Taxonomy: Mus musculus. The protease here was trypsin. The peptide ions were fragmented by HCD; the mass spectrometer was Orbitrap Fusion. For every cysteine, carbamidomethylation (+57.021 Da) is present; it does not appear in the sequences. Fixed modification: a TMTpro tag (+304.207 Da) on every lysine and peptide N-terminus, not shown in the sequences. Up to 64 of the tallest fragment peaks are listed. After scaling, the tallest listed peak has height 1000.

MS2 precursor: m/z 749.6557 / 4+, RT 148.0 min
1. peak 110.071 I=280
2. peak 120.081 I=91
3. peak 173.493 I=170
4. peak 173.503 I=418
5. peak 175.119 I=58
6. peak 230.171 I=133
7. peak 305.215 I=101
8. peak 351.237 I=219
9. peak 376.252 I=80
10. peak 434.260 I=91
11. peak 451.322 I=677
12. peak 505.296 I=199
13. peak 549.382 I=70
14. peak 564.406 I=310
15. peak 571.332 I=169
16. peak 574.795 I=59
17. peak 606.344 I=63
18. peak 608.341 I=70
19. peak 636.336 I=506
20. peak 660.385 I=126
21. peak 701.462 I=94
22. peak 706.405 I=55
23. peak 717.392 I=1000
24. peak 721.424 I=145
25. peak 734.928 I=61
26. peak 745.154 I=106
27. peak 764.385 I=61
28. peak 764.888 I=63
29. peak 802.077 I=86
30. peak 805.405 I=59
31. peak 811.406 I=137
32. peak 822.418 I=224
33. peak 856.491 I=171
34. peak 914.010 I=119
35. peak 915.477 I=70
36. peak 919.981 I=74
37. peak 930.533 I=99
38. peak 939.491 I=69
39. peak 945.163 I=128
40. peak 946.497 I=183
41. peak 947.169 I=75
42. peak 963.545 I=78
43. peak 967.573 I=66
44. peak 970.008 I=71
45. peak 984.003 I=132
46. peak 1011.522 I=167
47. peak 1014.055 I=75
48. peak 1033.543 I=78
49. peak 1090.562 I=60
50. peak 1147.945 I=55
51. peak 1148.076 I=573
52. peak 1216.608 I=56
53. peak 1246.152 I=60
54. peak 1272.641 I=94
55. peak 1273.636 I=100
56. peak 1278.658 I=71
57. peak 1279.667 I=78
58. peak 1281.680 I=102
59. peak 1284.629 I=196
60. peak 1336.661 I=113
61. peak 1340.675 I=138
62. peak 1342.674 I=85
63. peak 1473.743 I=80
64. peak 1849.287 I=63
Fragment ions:
451.322: y1
1148.076: b19(2+)
564.406: y2
110.071: immonium H
822.418: b5
351.237: y3(2+)
505.296: b2
1284.629: b9
856.491: y13(2+)
571.332: y13(3+)
811.406: b20(3+)
984.003: b15(2+)
914.010: y14(2+)
745.154: prec-18(4+)
1281.680: y21(2+)
305.215: tag ion
930.533: y6
701.462: y3
120.081: immonium F
434.260: b1
963.545: y15(2+)
1033.543: b16(2+)
1014.055: y16(2+)
919.981: b14(2+)
606.344: b3
764.888: b11(2+) M+1
764.385: b11(2+)
734.928: y11(2+)
1090.562: b18(2+)
1246.152: y20(2+)
1216.608: b20(2+)
Putative IDs:
* EATTDFTVDSRPLTQVGGDHIK - 99%
Formula: C118[13C]14H213N31[15N]4O43
Error: +1.0 ppm
Explained intensity: 50%
Organism: Mus musculus
Measured neutral mass: 2994.594 Da
Order not shown by the fragments: T4-D5, S10-R11, P12-T14